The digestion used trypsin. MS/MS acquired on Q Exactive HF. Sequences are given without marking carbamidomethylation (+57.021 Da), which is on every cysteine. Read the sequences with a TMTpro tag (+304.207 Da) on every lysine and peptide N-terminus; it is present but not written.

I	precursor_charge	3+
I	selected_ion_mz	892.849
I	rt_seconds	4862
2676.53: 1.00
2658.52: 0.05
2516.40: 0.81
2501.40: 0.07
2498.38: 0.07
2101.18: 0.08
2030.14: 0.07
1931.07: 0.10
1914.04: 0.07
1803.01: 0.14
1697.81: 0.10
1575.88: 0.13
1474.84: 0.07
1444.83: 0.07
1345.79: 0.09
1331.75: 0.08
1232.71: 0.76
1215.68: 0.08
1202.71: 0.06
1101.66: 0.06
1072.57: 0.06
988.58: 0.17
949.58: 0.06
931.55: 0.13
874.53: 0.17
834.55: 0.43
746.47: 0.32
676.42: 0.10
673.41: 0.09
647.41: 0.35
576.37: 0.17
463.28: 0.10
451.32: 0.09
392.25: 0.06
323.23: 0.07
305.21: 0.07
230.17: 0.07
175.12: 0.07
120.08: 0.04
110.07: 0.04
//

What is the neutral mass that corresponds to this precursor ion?
The neutral mass is 2675.525 Da, from (m/z − 1.00728) × 3.

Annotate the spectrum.
175.12,y1
305.21,intact tag
392.25,b1
463.28,b2
576.37,b3
647.41,b4
673.41,y9^2+
746.47,b5
834.55,y5
874.53,b6
931.55,b7
949.58,y6
988.58,b8
1101.66,b9
1202.71,b10
1215.68,y8-17
1232.71,y8
1331.75,b11
1345.79,y9
1444.83,b12
1474.84,y10
1575.88,y11
1803.01,y14
1914.04,y15-17
1931.07,y15
2030.14,y16
2101.18,y17
2676.53,precursor

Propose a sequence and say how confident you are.
SAIAVQGGLTELPWDGGLKR
Confidence in the match: high, 99%
Other candidates: nothing close

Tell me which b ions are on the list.
b1, b2, b3, b4, b5, b6, b7, b8, b9, b10, b11 and b12.

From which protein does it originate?
Glycerol-3-phosphate acyltransferase 3 (Gpat3, Q4V8J4), residues 389 to 408 (not unique: other genes encoding it, 1).

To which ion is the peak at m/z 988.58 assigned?
The peak at m/z 988.58 is b8: the first 8 residues (SAIAVQGG), charge 1+.

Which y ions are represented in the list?
y1, y5, y6, y8, y9, y10, y11, y14, y15, y16 and y17.